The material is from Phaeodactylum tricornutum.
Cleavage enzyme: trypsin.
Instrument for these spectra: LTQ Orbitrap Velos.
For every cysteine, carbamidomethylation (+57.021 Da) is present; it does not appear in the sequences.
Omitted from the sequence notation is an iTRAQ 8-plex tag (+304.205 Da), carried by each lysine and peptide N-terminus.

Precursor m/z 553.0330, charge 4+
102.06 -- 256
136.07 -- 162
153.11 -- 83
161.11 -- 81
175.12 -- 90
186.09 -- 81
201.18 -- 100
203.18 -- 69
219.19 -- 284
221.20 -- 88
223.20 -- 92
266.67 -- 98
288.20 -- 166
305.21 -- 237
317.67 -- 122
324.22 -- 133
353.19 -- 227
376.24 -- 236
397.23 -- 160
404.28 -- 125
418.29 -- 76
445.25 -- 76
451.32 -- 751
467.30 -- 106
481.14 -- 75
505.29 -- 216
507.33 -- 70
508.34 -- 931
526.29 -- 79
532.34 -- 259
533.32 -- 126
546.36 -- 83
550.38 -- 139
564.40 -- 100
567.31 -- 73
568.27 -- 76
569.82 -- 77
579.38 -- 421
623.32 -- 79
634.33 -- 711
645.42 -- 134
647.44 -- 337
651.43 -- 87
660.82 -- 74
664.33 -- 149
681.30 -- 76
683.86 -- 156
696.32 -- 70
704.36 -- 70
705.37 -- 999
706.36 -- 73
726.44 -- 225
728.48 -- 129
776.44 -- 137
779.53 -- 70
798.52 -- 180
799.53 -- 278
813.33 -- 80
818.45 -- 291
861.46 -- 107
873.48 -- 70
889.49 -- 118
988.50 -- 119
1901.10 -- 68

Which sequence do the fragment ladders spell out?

For the precursor at m/z 553.0330 in charge state 4+, the neutral mass is 2208.103 Da.

We read the y series from the C-terminus, starting from water plus a proton (19.018):
y1 451.32: +432.30 = K(+304.21)
y2 508.34: +57.02 = G
y3 579.38: +71.04 = A
y4 726.44: +147.06 = F
y5 873.48: +147.04 = M(+15.99)
y6 988.50: +115.02 = D
Delta mass, final y ion to intact peptide (MH+): 1220.61 = a gap, not read here

In the b series, reading runs from the N-terminus and begins at a proton (1.007):
b1 376.24: +375.23 = A with the terminal +304.21
b2 505.29: +129.05 = E
b3 634.33: +129.04 = E
b4 705.37: +71.04 = A
b5 818.45: +113.08 = L/I
b6 889.49: +71.04 = A

The complement of y 988.50 lies 332.13 from b 889.49: a gap, not read here

From these steps alone: AEEALA<332.13>DM(ox)FAGK. Read L as L or I.

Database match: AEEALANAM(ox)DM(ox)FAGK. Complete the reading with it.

NAM(ox) accounts for the 332.13 gap (calc. 332.115).
Its calculated mass is 2208.102 Da, and the precursor gives 2208.103.

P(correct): 99%
Marked peaks: 102.06 imm E | 186.09 int. AN | 376.24 b1 | 451.32 y1 | 481.14 int. AM(ox)DM(ox) | 505.29 b2 | 508.34 y2 | 568.27 y7++ | 579.38 y3 | 634.33 b3 | 660.82 y9++ | 705.37 b4 | 726.44 y4 | 818.45 b5 | 873.48 y5 | 889.49 b6 | 988.50 y6